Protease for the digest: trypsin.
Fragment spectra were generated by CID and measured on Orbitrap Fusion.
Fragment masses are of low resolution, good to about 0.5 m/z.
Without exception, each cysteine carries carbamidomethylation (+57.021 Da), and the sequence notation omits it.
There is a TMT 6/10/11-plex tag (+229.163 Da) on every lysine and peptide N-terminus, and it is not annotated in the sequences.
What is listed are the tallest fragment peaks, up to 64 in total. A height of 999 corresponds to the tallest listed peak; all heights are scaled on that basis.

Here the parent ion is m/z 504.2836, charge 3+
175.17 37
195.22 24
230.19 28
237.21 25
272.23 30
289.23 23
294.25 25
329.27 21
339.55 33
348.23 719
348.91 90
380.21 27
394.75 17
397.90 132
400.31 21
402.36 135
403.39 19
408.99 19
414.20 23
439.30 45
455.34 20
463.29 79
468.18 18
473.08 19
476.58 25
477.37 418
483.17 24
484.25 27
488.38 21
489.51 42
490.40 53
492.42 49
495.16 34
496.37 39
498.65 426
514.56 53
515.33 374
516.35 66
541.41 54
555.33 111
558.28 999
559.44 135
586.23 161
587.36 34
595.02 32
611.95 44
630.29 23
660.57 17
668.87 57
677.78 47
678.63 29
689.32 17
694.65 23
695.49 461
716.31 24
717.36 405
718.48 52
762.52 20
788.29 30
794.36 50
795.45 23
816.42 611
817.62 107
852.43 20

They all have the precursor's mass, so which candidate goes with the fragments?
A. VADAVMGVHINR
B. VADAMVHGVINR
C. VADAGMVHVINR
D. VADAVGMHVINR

VADAMVHGVINR, option B. Looking at matched b and y ions, we get 16 for A, 20 for B, 12 for C and 13 for D.

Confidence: firm, 99%
Explained peaks: 175.17 [y(1)]; 289.23 [y(2)]; 329.27 [b(1)]; 348.23 [y(6)²⁺]; 397.90 [y(7)²⁺]; 400.31 [b(2)]; 402.36 [y(3)]; 403.39 [y(3) M+1]; 463.29 [y(8)²⁺]; 477.37 [b(7)²⁺]; 515.33 [b(3)]; 516.35 [b(3) M+1]; 555.33 [b(9)²⁺]; 558.28 [y(5)]; 559.44 [y(5) M+1]; 586.23 [b(4)]; 587.36 [b(4) M+1]; 611.95 [b(10)²⁺]; 668.87 [b(11)²⁺]; 695.49 [y(6)]; 717.36 [b(5)]; 718.48 [b(5) M+1]; 794.36 [y(7)]; 795.45 [y(7) M+1]; 816.42 [b(6)]